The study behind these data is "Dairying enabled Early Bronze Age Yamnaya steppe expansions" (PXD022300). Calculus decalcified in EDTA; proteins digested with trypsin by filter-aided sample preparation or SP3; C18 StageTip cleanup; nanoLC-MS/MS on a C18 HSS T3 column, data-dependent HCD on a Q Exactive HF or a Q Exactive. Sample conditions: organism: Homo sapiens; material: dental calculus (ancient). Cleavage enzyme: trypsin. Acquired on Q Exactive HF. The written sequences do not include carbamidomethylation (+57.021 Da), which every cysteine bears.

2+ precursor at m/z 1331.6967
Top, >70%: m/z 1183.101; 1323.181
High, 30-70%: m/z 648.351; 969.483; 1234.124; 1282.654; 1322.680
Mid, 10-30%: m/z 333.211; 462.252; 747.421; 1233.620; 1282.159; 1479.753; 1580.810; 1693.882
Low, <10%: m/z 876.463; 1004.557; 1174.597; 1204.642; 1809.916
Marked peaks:
- 1183.10: y22++
- 1323.18: precursor-NH3++
- 1322.68: precursor-H2O++
- 1282.65: y24++ isotope
- 969.48: b10
- 648.35: y6
- 1234.12: y23++ isotope
- 1693.88: y15
- 1282.16: y24++
- 1580.81: y14
- 1233.62: y23++
- 333.21: y3
- 462.25: y4
- 1479.75: y13
- 747.42: y7
- 1204.64: y11
- 1004.56: y9
- 1174.60: y22-NH3++
- 876.46: y8
Likeliest peptide: VPTPTGSLTDLTFQAEKEVSVESVK
Certainty: 0.99
Chemical formula: C117H192N28O42
Calculated mass: 2661.3749 Da
Matched intensity: 99%
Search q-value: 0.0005